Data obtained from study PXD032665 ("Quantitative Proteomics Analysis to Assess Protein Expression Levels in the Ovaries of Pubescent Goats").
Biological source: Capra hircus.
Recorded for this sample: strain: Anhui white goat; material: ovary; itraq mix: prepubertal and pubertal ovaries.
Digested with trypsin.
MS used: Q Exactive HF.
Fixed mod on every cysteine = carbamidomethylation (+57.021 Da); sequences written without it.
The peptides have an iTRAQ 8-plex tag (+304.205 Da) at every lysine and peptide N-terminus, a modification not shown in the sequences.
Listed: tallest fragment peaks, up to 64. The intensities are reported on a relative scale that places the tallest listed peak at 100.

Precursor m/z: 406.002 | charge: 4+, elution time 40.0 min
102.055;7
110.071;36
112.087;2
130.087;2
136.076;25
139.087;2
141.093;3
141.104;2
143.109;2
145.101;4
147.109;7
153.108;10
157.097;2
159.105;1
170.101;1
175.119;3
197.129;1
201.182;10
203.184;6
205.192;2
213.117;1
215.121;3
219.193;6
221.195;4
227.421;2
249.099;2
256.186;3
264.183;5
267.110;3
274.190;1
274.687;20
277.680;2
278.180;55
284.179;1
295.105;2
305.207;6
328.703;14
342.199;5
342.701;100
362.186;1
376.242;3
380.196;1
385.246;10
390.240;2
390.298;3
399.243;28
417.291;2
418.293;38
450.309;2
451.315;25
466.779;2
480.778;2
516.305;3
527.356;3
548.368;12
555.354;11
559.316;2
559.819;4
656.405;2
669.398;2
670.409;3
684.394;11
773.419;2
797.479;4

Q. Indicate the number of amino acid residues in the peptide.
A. A total of 8 residues.

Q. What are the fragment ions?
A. 451.315 [y1+ +K]; 548.368 [y2+ +P]; 274.687 [y2++]; 418.293 [b1+ +I]; 555.354 [b2+ +H]; 278.180 [b2++]; 684.394 [b3+ +E]; 342.701 [b3++]; 797.479 [b4+ +L]; 399.243 [b4++]; 480.778 [b5++ +Y]; 390.240 [b4-H2O++]; 390.298 [a1+]; 527.356 [a2+]; 656.405 [a3+]; 249.099 [int(HE-H2O)]; 267.110 [int(HE)]; 102.055 [immonium E]; 110.071 [immonium H]; 136.076 [immonium Y]

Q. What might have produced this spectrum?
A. IHELYLPK
ID confidence: 0.99